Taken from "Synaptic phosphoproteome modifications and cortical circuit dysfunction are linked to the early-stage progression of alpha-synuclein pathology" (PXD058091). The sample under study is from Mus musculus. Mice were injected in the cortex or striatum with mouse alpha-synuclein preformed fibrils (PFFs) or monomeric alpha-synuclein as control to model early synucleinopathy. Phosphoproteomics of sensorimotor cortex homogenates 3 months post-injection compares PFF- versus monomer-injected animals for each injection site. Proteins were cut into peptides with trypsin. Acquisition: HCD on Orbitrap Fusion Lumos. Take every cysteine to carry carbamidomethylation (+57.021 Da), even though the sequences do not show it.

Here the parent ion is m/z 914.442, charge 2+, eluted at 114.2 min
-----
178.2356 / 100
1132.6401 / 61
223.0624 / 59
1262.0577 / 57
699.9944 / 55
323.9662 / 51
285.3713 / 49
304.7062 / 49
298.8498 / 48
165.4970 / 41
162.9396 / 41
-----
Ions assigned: none
Top hit: MLYHARCS[Phospho]NITIIR (30%); MLY[Phospho]HARCSNITIIR (15%); MLYHARCSNIT[Phospho]IIR (15%)
Observed mass: 1826.869 Da